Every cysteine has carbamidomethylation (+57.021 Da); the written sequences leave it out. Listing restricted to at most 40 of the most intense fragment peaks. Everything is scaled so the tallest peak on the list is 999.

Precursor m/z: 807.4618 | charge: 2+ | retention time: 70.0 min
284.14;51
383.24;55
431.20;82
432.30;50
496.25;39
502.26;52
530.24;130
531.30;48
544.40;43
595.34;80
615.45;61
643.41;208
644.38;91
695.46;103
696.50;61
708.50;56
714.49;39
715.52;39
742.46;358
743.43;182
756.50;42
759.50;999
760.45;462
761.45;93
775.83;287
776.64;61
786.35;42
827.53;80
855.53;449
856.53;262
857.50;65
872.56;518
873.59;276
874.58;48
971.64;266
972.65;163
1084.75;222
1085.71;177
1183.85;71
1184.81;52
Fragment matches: 284.14 -> b3-H2O; 431.20 -> b4; 502.26 -> a5; 530.24 -> b5; 531.30 -> b5 isotope; 615.45 -> a6; 643.41 -> b6; 714.49 -> a7; 742.46 -> b7; 743.43 -> b7 isotope; 759.50 -> y7; 760.45 -> y7 isotope; 827.53 -> a8; 855.53 -> b8; 856.53 -> b8 isotope; 872.56 -> y8; 873.59 -> y8 isotope; 971.64 -> y9; 972.65 -> y9 isotope; 1084.75 -> y10; 1085.71 -> y10 isotope; 1183.85 -> y11; 1184.81 -> y11 isotope
Top hit: FPGEVLVIPAGVLM[+15.9949]R
Estimated confidence: high, 90%
Mods: oxidation on M14 | Elemental formula: C75H124N18O19S | Monoisotopic mass: 1612.9011 Da | Bond coverage: 5 of 14 | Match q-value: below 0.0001 | Protein: Xaa-Pro aminopeptidase (L860_08150, A0A9X5LT07) | Precursor neutral mass: 1612.909 Da | Order not fixed by the main ion series: F1-E4, P9-R15

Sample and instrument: The biological source of the sample is Cutibacterium granulosum DSM 20700. Peptides were produced with trypsin as the protease. Peptides were fragmented with CID and the spectra were recorded on Orbitrap Fusion Lumos. Fragment m/z values are accurate only to about 0.5.